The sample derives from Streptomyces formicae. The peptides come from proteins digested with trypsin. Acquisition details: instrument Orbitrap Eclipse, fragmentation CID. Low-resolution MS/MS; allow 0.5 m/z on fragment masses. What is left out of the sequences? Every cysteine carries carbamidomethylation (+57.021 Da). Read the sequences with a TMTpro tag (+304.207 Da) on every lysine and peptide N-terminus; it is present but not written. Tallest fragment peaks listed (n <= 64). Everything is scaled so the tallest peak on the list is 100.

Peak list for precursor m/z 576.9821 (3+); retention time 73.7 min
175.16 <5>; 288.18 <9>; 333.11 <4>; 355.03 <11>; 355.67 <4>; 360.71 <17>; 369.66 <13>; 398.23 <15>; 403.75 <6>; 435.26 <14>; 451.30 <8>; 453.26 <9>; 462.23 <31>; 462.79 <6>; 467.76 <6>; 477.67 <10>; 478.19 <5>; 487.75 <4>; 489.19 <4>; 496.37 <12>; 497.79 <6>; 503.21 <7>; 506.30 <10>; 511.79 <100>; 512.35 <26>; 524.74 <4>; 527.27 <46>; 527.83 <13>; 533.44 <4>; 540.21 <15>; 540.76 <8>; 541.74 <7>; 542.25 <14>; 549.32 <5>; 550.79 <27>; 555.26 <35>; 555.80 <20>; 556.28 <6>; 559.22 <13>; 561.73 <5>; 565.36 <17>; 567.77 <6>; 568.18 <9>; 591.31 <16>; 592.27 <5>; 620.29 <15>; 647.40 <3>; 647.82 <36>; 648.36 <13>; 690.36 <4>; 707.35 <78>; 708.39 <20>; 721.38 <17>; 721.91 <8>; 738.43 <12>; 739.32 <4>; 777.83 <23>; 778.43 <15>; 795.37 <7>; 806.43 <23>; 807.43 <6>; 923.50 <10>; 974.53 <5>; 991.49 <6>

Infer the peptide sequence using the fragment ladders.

Charge 3+ and m/z 576.9821 put the neutral mass of the precursor at 1727.924 Da.

The y ladder begins at 19.018 (water plus a proton) and is read from the C-terminus:
y1 175.16: +156.14 = R
y2 288.18: +113.02 = L/I
y3 435.26: +147.08 = F
y4 506.30: +71.04 = A
y5 620.29: +113.99 = N
y6 707.35: +87.06 = S
y7 806.43: +99.08 = V
y9 991.49: +185.06 = a gap that may be A + N, or G + Q (this step gives no order)
What is left from the last y ion to MH+: 737.44 = an unresolved gap

b ladder (N-terminus first), start = proton (1.007):
b ion 591.31: +590.30 = an unresolved gap
b ion 738.43: +147.12 = F
b ion 795.37: +56.94 = G
b ion 923.50: +128.13 = Q

So far the sequence reads <590.30>FGQVSNAFLR, with masses in place of the unread parts. Any L could be I.

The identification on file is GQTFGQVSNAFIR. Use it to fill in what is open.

Gap 590.30 -> [TMTpro]-GQT (590.335)
Its calculated mass is 1727.928 Da, and the precursor gives 1727.924.

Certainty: high
Ion assignments:
m/z 175.16: y1
m/z 288.18: y2
m/z 398.23: b5²⁺
m/z 403.75: y7²⁺
m/z 435.26: y3
m/z 453.26: b6-H2O²⁺
m/z 462.23: a2 or b6²⁺
m/z 467.76: y8²⁺
m/z 489.19: y4-NH3
m/z 496.37: y9²⁺
m/z 506.30: y4
m/z 511.79: b7²⁺
m/z 555.26: b8²⁺
m/z 591.31: b3
m/z 592.27: b3 M+1
m/z 620.29: y5
m/z 647.82: b10²⁺
m/z 690.36: y6-NH3
m/z 707.35: y6
m/z 708.39: y6 M+1
m/z 721.38: b11²⁺ or b4-NH3
m/z 738.43: b4
m/z 739.32: b4 M+1
m/z 777.83: b12²⁺
m/z 795.37: b5
m/z 806.43: y7
m/z 807.43: y7 M+1
m/z 923.50: b6
m/z 974.53: y9-NH3
m/z 991.49: y9